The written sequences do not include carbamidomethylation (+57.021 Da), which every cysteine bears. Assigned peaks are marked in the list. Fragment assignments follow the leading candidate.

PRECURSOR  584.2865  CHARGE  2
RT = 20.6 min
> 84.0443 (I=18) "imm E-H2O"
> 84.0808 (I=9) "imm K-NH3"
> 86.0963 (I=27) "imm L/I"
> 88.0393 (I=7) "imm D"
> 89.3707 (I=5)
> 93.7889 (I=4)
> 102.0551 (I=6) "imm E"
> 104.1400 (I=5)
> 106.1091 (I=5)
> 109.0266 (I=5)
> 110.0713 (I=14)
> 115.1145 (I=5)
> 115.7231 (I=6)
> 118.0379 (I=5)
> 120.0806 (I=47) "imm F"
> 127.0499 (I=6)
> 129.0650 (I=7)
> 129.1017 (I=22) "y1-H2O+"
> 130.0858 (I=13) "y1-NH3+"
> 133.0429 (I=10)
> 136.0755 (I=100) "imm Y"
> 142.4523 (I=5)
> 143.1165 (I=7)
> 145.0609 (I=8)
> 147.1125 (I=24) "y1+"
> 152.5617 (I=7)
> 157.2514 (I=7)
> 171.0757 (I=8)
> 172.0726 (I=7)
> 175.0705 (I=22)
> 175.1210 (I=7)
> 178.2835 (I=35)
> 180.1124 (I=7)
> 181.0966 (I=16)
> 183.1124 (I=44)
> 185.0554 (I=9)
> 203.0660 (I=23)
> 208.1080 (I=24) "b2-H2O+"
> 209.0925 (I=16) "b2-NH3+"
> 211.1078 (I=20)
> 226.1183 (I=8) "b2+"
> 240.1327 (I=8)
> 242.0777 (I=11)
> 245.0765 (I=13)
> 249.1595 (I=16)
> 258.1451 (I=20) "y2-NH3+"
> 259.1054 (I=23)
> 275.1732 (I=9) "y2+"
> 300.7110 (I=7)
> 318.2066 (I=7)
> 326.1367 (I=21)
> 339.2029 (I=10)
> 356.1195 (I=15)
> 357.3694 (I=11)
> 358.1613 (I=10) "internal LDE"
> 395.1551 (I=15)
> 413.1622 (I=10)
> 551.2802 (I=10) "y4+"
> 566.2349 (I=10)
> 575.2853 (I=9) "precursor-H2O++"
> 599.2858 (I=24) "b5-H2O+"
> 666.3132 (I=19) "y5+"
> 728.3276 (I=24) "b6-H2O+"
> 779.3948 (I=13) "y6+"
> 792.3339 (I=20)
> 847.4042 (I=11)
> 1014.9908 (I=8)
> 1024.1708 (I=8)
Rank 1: QPYLDEFQK (confidence 99%)
Mods: none; Elemental formula: C54H78N12O17; Calculated monoisotopic mass: 1166.5608 Da; Error: -2.0 ppm; Protein's organism: Bos taurus; Specificity: one end was not made by the enzyme

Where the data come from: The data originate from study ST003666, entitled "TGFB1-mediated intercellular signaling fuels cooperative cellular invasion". The origin of the sample is Homo sapiens. Sample conditions: material: conditioned medium; strain: follower subpopulation. Proteins were digested with trypsin. Peptides were fragmented with HCD and the spectra were recorded on Thermo Orbitrap Fusion Lumos Tribrid.